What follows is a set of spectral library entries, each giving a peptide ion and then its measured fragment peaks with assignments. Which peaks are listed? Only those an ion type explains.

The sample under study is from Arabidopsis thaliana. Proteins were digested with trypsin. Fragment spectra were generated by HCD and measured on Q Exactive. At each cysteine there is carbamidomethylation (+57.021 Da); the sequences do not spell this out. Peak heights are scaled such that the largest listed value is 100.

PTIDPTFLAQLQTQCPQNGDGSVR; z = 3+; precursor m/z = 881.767
1446.644	18 = y13
1217.534	26 = y11
1197.655	18 = b11
1089.468	37 = y10
1085.570	24 = b10 isotope
1084.568	23 = b10
956.511	17 = b9
938.502	13 = b9-H2O
929.443	100 = y9
885.472	38 = b8
780.366	13 = y14²⁺
772.389	32 = b7
704.333	23 = y7
625.315	11 = b6
590.293	17 = y6
465.225	41 = y9²⁺
427.221	32 = b4
418.241	25 = y4
313.187	15 = int. LAQ
199.108	15 = b2
Est. probability: 99%

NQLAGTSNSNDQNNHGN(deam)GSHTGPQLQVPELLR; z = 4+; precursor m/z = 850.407
1350.777	5 = y12
1249.728	13 = y11
1192.709	6 = y10
1085.043	3 = y20²⁺
1052.842	37 = y30³⁺
1015.146	58 = y29³⁺
991.467	69 = y28³⁺
972.459	12 = y27³⁺
971.008	4 = y18²⁺
967.596	6 = y8
938.778	20 = y26³⁺
909.766	9 = y25³⁺
902.471	7 = y17²⁺
873.958	4 = y16²⁺
872.085	12 = y24³⁺ isotope
871.754	4 = y24³⁺
854.508	9 = y7
846.404	19 = prec-NH3⁴⁺ isotope
846.153	17 = prec-NH3⁴⁺
845.905	12 = prec-H2O⁴⁺
816.445	11 = y15²⁺
790.385	7 = y30⁴⁺ 2nd isotope
790.131	4 = y30⁴⁺ isotope
789.885	4 = y30⁴⁺
726.452	8 = y6
627.383	22 = y5
596.857	7 = y10²⁺
585.299	5 = b6
427.230	20 = b4
410.204	5 = b4-NH3
401.287	4 = y3
356.193	58 = b3
339.166	8 = b3-NH3
243.109	100 = b2
Est. probability: 98%

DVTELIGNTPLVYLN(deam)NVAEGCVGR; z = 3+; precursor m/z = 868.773
1661.836	7 = y15
1451.703	10 = y13
1352.621	48 = y12
1253.686	12 = b12 isotope
1252.684	11 = b12
1235.667	8 = b12-NH3
1189.558	28 = y11
1186.607	7 = y22-H2O²⁺
1153.616	11 = b11
1076.481	100 = y10
1059.456	7 = y10-NH3
961.452	17 = y9
943.474	22 = b9
847.408	27 = y8
831.920	18 = y15²⁺ isotope
831.415	11 = y15²⁺
748.341	74 = y7
677.307	21 = y6
676.818	17 = y12²⁺
671.363	22 = b6
653.350	6 = b6-H2O
595.286	21 = y11²⁺
558.277	46 = b5
548.263	21 = y5
540.266	6 = b5-H2O
530.284	7 = a5
445.193	29 = b4
427.183	21 = b4-H2O
344.182	11 = int. TEL
316.151	8 = b3
298.140	7 = b3-H2O
277.153	6 = int. YL
232.141	9 = y2
215.103	13 = b2
187.108	19 = a2
Est. probability: 98%